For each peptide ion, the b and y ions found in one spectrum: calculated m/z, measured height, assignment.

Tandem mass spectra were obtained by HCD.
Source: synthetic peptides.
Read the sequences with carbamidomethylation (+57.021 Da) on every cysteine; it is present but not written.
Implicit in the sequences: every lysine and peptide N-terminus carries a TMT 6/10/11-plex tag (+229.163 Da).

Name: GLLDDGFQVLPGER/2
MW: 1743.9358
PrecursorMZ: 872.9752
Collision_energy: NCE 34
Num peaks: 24
175.119 73 y1
287.192 39 b1
304.162 4 y2
361.183 5 y3
400.276 60 b2
458.236 100 y4
513.360 33 b3
571.320 24 y5
628.387 83 b4
670.388 11 y6
743.414 100 b5
798.447 6 y7
800.435 25 b6
945.515 4 y8
947.504 16 b7
1002.537 73 y9
1075.562 26 b8
1117.564 28 y10
1174.631 21 b9
1232.591 9 y11
1287.715 16 b10
1345.675 6 y12
1458.759 1 y13
1570.831 2 b13

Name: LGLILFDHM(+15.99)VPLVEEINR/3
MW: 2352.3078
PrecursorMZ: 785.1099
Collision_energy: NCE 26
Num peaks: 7
569.845 40 b8(2+)
643.362 90 b9(2+)
676.853 30 y11(2+)
692.897 100 b10(2+)
969.536 100 y8
1001.623 20 b7
1068.605 20 y9

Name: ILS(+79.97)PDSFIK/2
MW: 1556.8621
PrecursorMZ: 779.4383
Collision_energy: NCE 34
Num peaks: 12
343.254 93 b1
376.276 78 y1
456.338 45 b2
468.274 2 y6(2+)
489.360 25 y2
623.337 1 b3
636.428 16 y3
723.460 82 y4
835.416 10 b5
838.487 6 y5
935.540 100 y6
1182.601 3 b8

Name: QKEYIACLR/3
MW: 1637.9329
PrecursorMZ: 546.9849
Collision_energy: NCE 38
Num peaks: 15
175.119 89 y1
288.203 12 y2
358.229 28 b1
422.768 71 b3(2+)
448.234 7 y3
504.300 100 b4(2+)
519.271 26 y4
560.842 80 b5(2+)
596.361 88 b6(2+)
632.355 19 y5
641.363 30 y8(2+)
676.376 40 b7(2+)
795.418 20 y6
844.529 2 b3
924.461 10 y7

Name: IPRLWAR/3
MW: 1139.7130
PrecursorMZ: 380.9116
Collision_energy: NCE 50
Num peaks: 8
175.119 100 y1
246.156 31 y2
298.708 18 b3(2+)
343.254 93 b1
399.740 3 y6(2+)
432.235 20 y3
440.307 1 b2
545.319 18 y4

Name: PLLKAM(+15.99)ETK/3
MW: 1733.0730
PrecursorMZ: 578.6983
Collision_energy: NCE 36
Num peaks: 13
376.276 100 y1
440.307 44 b2
455.828 62 b4(2+)
477.323 56 y2
491.347 36 b5(2+)
553.391 31 b3
564.864 8 b6(2+)
591.352 23 y6(2+)
606.366 38 y3
629.386 13 b7(2+)
647.894 23 y7(2+)
704.436 10 y8(2+)
910.649 5 b4

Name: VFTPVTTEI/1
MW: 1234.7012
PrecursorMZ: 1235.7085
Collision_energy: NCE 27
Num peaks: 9
329.239 25 b1
476.307 27 b2
577.355 100 b3
659.361 24 y6
760.409 8 y7
773.476 47 b5
874.524 35 b6
975.571 22 b7
1104.614 41 b8

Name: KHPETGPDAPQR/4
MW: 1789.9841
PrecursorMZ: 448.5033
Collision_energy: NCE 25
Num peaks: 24
175.119 15 y1
200.619 27 y3(2+)
303.178 9 y2
317.532 29 b4(3+)
342.177 50 y6(2+)
351.215 10 b5(3+)
362.747 93 b2(2+)
370.222 16 b6(3+)
370.688 10 y7(2+)
400.230 89 y3
421.212 15 y8(2+)
440.915 57 b8(3+)
464.594 10 b9(3+)
471.267 45 y4
475.795 48 b4(2+)
526.319 17 b5(2+)
534.259 23 y10(2+)
554.829 100 b6(2+)
586.294 42 y5
660.869 70 b8(2+)
683.347 19 y6
696.388 19 b9(2+)
740.369 11 y7
841.416 18 y8

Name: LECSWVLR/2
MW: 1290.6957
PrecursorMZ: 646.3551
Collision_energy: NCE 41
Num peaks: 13
175.119 100 y1
288.203 11 y2
343.254 22 b1
387.271 8 y3
472.297 31 b2
573.351 7 y4
632.328 32 b3
660.383 11 y5
719.360 82 b4
820.413 25 y6
905.439 43 b5
949.456 20 y7
1004.507 15 b6